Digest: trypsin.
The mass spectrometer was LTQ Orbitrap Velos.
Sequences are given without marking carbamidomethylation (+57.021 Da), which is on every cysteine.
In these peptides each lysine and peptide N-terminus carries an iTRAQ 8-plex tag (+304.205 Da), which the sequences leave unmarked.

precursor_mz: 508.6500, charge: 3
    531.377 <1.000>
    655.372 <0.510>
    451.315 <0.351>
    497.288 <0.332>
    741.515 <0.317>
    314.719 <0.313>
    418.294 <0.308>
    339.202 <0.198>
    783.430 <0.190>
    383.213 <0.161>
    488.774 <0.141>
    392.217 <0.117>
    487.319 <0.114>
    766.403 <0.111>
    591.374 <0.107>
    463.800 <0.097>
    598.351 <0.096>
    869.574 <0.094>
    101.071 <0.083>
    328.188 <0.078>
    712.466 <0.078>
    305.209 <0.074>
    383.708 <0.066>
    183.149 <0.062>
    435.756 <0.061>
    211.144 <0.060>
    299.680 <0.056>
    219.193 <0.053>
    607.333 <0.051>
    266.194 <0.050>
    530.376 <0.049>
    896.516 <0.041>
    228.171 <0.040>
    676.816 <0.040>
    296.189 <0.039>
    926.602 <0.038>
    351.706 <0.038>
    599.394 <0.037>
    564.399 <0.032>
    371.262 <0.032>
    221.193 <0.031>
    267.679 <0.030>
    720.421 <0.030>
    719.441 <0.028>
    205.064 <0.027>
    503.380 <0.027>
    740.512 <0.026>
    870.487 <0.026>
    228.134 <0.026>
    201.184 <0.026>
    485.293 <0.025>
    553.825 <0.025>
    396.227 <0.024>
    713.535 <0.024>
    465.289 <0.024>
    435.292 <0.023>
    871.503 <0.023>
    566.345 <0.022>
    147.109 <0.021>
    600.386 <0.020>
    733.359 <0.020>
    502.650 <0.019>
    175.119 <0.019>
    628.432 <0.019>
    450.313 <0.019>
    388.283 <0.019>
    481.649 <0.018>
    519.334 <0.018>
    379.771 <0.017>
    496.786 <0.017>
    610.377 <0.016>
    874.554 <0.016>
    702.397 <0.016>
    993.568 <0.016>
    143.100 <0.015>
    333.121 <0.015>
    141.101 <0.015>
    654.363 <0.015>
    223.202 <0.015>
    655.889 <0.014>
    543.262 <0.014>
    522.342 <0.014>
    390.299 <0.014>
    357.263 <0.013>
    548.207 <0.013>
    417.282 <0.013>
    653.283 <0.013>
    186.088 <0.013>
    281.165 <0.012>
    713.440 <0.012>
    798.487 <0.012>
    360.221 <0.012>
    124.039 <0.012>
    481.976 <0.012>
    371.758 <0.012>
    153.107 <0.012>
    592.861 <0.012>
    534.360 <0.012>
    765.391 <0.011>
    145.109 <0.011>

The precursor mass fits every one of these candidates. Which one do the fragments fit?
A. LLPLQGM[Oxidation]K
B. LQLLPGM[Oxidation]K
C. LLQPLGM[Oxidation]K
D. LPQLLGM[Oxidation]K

A fits best. Matching b and y ions: 17 for A, 9 for B, 12 for C and 9 for D.

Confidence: 0.99
Peak labels: 101.071 Q immonium; 183.149 internal LP-CO; 186.088 internal QG; 205.064 internal GM[Oxidation]; 211.144 internal LP; 267.679 y(2)-CH4SO^2; 296.189 y(3)-CH4SO^2; 299.680 y(2)^2; 305.209 cleaved tag; 328.188 y(3)^2; 333.121 internal QGM[Oxidation]; 339.202 internal PLQ; 360.221 y(4)-CH4SO^2; 383.708 y(4)-NH3^2; 390.299 a(1); 392.217 y(4)^2; 418.294 b(1); 451.315 y(1); 465.289 y(6)-CH4SO^2; 487.319 precursor-CH4SO^3; 488.774 y(6)-NH3^2; 497.288 y(6)^2; 502.650 precursor-H2O^3; 503.380 a(2); 531.377 b(2); 553.825 y(7)^2; 591.374 y(3)-CH4SO; 598.351 y(2); 628.432 b(3); 655.372 y(3); 741.515 b(4); 766.403 y(4)-NH3; 783.430 y(4); 869.574 b(5); 896.516 y(5); 926.602 b(6); 993.568 y(6)